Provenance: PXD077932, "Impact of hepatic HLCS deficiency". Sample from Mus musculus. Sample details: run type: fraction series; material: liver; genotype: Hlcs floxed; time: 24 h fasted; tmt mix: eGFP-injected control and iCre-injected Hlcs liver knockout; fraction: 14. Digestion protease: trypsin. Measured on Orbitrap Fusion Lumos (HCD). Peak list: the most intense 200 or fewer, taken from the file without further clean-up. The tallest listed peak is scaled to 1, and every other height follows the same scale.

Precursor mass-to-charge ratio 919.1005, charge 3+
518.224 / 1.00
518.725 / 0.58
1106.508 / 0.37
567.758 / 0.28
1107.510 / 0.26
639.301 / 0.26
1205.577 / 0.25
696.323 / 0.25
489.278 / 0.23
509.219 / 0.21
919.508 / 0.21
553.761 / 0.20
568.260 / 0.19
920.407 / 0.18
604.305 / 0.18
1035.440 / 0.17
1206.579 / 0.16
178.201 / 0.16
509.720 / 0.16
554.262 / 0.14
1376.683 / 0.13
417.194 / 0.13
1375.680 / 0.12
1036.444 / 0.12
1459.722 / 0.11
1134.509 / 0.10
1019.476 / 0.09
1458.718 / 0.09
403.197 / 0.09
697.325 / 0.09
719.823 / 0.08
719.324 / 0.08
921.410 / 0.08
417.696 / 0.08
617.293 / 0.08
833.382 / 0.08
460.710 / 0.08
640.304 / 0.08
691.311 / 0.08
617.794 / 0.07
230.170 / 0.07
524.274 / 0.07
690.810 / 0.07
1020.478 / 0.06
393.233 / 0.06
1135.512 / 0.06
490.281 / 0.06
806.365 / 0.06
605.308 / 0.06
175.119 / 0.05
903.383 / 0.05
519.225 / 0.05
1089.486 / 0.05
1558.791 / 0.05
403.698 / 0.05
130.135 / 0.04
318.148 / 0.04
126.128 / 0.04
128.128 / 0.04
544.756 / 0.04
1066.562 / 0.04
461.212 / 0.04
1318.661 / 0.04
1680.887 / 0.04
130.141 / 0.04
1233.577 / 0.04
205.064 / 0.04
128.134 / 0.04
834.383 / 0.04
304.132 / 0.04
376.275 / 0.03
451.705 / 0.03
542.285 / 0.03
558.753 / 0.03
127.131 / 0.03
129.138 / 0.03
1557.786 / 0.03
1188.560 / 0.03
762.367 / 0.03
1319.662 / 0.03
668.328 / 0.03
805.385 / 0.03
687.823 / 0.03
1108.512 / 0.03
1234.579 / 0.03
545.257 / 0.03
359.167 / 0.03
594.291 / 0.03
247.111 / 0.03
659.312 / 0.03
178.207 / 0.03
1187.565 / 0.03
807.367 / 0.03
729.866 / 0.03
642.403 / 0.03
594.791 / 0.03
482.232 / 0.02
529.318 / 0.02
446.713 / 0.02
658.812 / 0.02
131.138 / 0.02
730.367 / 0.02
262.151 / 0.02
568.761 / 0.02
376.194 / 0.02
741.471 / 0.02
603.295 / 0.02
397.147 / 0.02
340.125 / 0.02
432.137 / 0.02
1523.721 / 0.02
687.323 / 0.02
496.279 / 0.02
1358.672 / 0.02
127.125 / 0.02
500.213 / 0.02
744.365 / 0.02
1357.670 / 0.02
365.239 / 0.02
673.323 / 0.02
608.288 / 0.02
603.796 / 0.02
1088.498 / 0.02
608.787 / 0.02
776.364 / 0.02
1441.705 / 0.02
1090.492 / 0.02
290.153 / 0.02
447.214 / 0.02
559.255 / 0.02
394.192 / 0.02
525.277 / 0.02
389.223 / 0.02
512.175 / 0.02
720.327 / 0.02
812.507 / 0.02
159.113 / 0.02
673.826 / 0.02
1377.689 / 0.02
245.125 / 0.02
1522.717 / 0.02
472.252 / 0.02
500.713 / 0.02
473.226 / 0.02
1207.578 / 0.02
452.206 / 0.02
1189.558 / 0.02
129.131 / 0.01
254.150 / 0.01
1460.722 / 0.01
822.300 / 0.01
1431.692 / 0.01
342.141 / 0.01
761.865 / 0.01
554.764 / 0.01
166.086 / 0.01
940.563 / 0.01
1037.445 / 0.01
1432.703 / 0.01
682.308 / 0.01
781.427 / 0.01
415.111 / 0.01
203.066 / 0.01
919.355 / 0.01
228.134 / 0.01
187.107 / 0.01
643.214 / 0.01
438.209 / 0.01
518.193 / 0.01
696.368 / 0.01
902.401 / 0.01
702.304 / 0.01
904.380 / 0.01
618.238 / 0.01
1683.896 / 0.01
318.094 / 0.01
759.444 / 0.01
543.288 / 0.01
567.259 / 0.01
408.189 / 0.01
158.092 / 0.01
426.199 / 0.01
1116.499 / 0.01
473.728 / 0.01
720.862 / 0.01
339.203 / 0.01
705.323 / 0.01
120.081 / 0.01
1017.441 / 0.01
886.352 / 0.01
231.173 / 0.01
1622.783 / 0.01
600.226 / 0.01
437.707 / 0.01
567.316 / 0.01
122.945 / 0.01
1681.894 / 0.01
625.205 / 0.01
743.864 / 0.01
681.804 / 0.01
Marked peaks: 175.119: y1 +R; 262.151: y2 +S; 376.194: y3 +N; 489.278: y4 +L; 604.305: y5 +D; 806.365: y7 +SD; 1019.476: y9 +VN; 1106.508: y10 +S; 553.761: y10++; 1205.577: y11 +V; 603.295: y11++; 1318.661: y12 +L; 1375.680: y13 +G; 1522.717: y14 +M[Oxidation]; 761.865: y14++; 393.233: b1 +[TMT6plex]-Y; 524.274: b2 +M; 639.301: b3 +N[Deamidated]; 696.323: b4 +G; 833.382: b5 +H; 417.194: b5++; 460.710: b6++ +S; 1035.440: b7 +D; 518.224: b7++; 1134.509: b8 +V; 567.758: b8++; 1233.577: b9 +V; 617.293: b9++; 690.810: b10++ +M[Oxidation]; 158.092: y1-NH3; 245.125: y2-NH3; 359.167: y3-NH3; 472.252: y4-NH3; 702.304: y6-NH3; 1088.498: y10-H2O; 1089.486: y10-NH3; 544.756: y10-H2O++; 1187.565: y11-H2O; 1188.560: y11-NH3; 594.291: y11-H2O++; 1357.670: y13-H2O; 1458.718: y14-CH4SO; 729.866: y14-CH4SO++; 1557.786: y15-CH4SO; 408.189: b5-H2O++; 902.401: b6-H2O; 903.383: b6-NH3; 451.705: b6-H2O++; 509.219: b7-H2O++; 558.753: b8-H2O++; 608.288: b9-H2O++; 681.804: b10-H2O++; 365.239: a1; 496.279: a2; 668.328: a4; 805.385: a5; 159.113: int(VS-CO); 187.107: int(VS); 203.066: int(SD); 205.064: int(M[Oxidation]G); 228.134: int(LN); 247.111: int(VM[Oxidation]); 304.132: int(VM[Oxidation]G); 318.094: int(SDD); 318.148: int(M[Oxidation]GL); 340.125: int(HSD); 397.147: int(N[Deamidated]GHS); 432.137: int(NSDD); 230.170: whole tag; 126.128: tag reporter; 127.125: tag reporter; 127.131: tag reporter; 128.128: tag reporter; 128.134: tag reporter; 129.131: tag reporter; 129.138: tag reporter; 130.135: tag reporter; 130.141: tag reporter; 131.138: tag reporter; 231.173: whole tag iso1; 417.696: b5++ iso1; 452.206: b6-H2O++ iso1; 461.212: b6++ iso1; 490.281: y4 iso1; 509.720: b7-H2O++ iso1; 518.725: b7++ iso1; 519.225: b7++ iso2; 525.277: b2 iso1; 545.257: y10-H2O++ iso1; 554.262: y10++ iso1; 554.764: y10++ iso2; 559.255: b8-H2O++ iso1; 568.260: b8++ iso1; 568.761: b8++ iso2; 594.791: y11-H2O++ iso1; 603.796: y11++ iso1; 605.308: y5 iso1; 608.787: b9-H2O++ iso1; 617.794: b9++ iso1; 640.304: b3 iso1; 682.308: b10-H2O++ iso1; 691.311: b10++ iso1; 697.325: b4 iso1; 730.367: y14-CH4SO++ iso1; 807.367: y7 iso1; 834.383: b5 iso1; 904.380: b6-NH3 iso1; 1020.478: y9 iso1; 1036.444: b7 iso1; 1037.445: b7 iso2; 1090.492: y10-NH3 iso1; 1107.510: y10 iso1; 1108.512: y10 iso2; 1135.512: b8 iso1; 1189.558: y11-NH3 iso1; 1206.579: y11 iso1; 1207.578: y11 iso2; 1234.579: b9 iso1; 1319.662: y12 iso1; 1358.672: y13-H2O iso1; 1376.683: y13 iso1; 1377.689: y13 iso2; 1459.722: y14-CH4SO iso1; 1460.722: y14-CH4SO iso2; 1523.721: y14 iso1; 1558.791: y15-CH4SO iso1
Matches:
  [TMT6plex]-YMN[Deamidated]GHSDVVM[Oxidation]GLVSVNSDDLNSR	99%
Modified residues: a TMT 6/10/11-plex tag on the N-terminus, deamidation on N3 and oxidation on M10; Calculated monoisotopic mass: 2754.2792 Da; Mass error: +0.2 ppm; Intensity explained: 82%; Bond coverage: 20 of 22; Protein: Cystathionine gamma-lyase (Cth, Q8VCN5); Protein positions: 212-234; Organism: Mus musculus; Stretches of unproven order: V15-N16, S17-D18